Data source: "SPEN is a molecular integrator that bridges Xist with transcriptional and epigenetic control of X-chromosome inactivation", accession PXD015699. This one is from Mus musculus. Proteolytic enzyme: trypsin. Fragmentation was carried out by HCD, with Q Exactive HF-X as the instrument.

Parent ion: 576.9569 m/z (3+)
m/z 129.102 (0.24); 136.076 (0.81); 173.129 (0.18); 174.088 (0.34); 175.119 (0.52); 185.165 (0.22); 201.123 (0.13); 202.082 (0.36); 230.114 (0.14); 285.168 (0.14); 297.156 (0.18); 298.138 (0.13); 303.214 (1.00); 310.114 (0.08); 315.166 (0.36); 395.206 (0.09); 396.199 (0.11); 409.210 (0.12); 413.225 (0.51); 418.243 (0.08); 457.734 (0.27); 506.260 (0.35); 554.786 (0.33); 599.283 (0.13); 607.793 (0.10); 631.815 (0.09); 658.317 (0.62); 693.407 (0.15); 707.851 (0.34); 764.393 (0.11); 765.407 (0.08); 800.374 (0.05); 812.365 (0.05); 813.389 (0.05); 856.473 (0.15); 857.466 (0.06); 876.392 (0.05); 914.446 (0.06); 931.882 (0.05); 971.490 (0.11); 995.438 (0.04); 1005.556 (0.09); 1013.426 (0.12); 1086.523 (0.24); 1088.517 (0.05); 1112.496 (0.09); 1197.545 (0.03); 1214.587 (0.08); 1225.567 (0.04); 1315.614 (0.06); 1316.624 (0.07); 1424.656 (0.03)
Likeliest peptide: NSLVTQDDYFKDKR
Match confidence: 0.99
PTMs: none
Molecular formula: C75H117N21O26
Precursor error: +0.6 ppm
Source protein: Deleted in azoospermia-like (Dazl, Q64368)
Organism: Mus musculus
Stretches of unproven order: N1-S2, F10-K11
Matched peaks: 303.214 (y2), 136.076 (immonium Y), 658.317 (y10++), 175.119 (y1), 202.082 (b2), 315.166 (b3), 174.088 (a2), 707.851 (y11++), 1086.523 (y8), 173.129 (internal-SL-CO), 297.156 (b3-H2O), 693.407 (y5), 856.473 (y6), 230.114 (internal-TQ), 201.123 (internal-SL), 599.283 (y9-NH3++), 298.138 (b3-NH3), 971.490 (y7), 764.393 (y12++), 607.793 (y9++), 418.243 (y3), 1214.587 (y9), 1197.545 (y9-NH3)